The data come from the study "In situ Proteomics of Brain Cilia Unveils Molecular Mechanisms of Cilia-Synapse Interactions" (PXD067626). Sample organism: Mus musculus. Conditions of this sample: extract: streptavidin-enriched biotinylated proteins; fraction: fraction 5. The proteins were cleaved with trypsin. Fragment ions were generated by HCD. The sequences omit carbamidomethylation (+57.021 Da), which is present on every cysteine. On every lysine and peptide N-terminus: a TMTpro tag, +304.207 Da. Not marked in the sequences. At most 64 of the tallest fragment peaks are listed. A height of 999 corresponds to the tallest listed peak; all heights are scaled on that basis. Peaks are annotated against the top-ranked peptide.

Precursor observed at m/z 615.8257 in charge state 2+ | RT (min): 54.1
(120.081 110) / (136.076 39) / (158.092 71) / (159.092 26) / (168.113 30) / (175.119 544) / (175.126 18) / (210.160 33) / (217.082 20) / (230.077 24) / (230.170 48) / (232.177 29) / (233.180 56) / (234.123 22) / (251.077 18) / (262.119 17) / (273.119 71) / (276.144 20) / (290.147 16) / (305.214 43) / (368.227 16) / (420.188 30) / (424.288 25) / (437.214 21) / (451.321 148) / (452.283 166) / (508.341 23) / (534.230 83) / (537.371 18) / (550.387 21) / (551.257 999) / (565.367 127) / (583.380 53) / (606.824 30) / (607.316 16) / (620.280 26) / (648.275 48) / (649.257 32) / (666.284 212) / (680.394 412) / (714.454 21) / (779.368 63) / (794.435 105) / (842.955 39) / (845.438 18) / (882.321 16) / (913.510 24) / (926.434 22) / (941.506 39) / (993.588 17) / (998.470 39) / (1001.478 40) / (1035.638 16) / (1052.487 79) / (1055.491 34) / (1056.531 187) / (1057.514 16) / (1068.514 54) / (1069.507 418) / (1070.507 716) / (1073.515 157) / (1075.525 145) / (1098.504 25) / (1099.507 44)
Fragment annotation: 175.119 y1 +R, 290.147 y2 +D, 437.214 y3 +F, 551.257 y4 +N, 666.284 y5 +N(+0.98), 779.368 y6 +L, 452.283 b1 +F, 565.367 b2 +L, 680.394 b3 +N(+0.98), 794.435 b4 +N, 941.506 b5 +F, 1056.531 b6 +D, 158.092 y1-NH3, 273.119 y2-NH3, 420.188 y3-NH3, 534.230 y4-NH3, 648.275 y5-H2O, 649.257 y5-NH3, 424.288 a1, 537.371 a2, 913.510 a5, 606.824 p-H2O++, 607.316 p-NH3++, 230.077 int. N(+0.98)N, 234.123 int. NF-CO, 262.119 int. NF, 120.081 immonium F, 305.214 cleaved tag
Assignment: FLN(+0.98)NFDR
Conf.: 0.99
Chemical formula: C50[13C]7H84N12[15N]2O16
Theoretical neutral mass: 1229.6365 Da
Bonds covered: 6 of 6
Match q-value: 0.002
Measured neutral mass: 1229.637 Da
Order not fixed by the main ion series: none